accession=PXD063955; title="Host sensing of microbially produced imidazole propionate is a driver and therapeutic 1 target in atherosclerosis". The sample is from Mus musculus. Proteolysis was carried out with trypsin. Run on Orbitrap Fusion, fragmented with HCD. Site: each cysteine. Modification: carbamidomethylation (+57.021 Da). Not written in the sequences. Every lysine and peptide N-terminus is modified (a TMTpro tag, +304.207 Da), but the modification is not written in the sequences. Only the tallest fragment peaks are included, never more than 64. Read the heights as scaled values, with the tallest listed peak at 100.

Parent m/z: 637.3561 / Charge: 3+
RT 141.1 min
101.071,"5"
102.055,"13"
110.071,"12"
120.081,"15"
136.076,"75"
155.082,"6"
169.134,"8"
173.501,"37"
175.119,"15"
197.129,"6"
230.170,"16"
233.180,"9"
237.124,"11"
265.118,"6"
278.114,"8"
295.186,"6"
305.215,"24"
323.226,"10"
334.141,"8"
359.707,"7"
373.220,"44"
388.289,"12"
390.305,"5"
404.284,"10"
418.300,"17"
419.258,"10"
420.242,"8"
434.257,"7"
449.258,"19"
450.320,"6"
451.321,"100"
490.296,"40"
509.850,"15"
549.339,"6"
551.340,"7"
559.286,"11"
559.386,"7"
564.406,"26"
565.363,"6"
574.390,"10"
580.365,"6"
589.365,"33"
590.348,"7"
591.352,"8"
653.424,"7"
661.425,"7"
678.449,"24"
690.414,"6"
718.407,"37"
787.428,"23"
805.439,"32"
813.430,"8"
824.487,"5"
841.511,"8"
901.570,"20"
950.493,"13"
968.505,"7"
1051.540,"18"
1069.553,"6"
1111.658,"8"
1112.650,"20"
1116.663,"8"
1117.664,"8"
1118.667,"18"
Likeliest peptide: NAVESYTYNIK [0.99]
Matched intensity: 53%; Backbone bonds with an ion: 10 of 10; Precursor neutral mass: 1909.046 Da; Residues whose order the peaks leave open: none
Peak labels: [(102.055, "E immonium"), (136.076, "Y immonium"), (237.124, "int. YT-CO"), (265.118, "int. YT"), (278.114, "int. YN"), (305.215, "cleaved tag"), (419.258, "b1"), (451.321, "y1"), (490.296, "b2"), (564.406, "y2"), (589.365, "b3"), (661.425, "y3-NH3"), (678.449, "y3"), (690.414, "a4"), (718.407, "b4"), (787.428, "b5-H2O"), (805.439, "b5"), (824.487, "y4-NH3"), (841.511, "y4"), (950.493, "b6-H2O"), (968.505, "b6"), (1051.540, "b7-H2O"), (1069.553, "b7")]